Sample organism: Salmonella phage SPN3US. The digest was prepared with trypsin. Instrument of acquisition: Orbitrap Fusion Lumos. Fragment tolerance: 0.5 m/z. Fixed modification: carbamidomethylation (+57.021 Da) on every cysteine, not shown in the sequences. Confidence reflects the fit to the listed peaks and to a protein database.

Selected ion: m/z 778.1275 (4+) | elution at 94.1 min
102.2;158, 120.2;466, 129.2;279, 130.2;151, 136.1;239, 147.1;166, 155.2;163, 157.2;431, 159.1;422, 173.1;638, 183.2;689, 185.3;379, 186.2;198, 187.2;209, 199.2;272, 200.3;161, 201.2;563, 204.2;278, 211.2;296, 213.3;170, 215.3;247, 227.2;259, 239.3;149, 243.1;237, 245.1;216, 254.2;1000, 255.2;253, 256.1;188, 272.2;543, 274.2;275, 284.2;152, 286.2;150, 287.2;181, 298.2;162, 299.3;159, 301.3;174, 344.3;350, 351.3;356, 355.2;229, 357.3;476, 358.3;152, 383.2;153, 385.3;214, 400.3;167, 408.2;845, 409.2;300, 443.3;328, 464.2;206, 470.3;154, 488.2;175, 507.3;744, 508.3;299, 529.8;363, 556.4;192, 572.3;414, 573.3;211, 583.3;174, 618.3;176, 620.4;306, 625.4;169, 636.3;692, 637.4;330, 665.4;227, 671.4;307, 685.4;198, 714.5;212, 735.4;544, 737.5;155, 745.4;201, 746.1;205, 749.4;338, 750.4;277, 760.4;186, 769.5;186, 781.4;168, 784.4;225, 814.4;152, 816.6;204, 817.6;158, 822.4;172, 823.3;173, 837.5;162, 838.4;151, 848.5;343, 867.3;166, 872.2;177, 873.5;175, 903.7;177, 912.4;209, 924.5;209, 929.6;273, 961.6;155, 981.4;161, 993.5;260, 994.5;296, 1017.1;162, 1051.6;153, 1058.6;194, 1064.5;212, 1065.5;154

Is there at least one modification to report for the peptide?
Yes, list oxidation on M27.

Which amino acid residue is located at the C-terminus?
Lysine (K).

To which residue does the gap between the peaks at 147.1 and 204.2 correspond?
Subtraction gives 57.1, which matches the residue mass of glycine (G) (57.0).

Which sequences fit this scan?
LSAITDWSAENVHHAIQATADELEVGM[Oxidation]GK, near certain, 99%

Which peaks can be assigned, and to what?
254.2 b3-H2O or y5++
408.2 y4
507.3 y5
636.3 y6
173.1 a2
201.2 b2
272.2 b3
159.1 imm(W)
351.3 y3
749.4 y7
637.4 y6 isotope
409.2 y4 isotope
508.3 y5 isotope
129.2 y1-H2O
204.2 y2
993.5 y9
385.3 b4
1064.5 y10
912.4 y17++
187.2 y2-NH3
769.5 b7-H2O
618.3 y6-H2O
873.5 b16++
583.3 b6-H2O or y11++
781.4 b14++
147.1 y1
961.6 y18++
1065.5 y10 isotope

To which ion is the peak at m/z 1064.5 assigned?
The m/z 1064.5 peak is y10, meaning the last 10 residues (ADELEVGMGK), charge 1+.

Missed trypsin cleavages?
There are none.

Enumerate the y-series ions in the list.
y1, y2, y3, y4, y5, y6, y7, y9, y10, y17 and y18.

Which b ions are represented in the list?
b2, b3, b4, b14 and b16.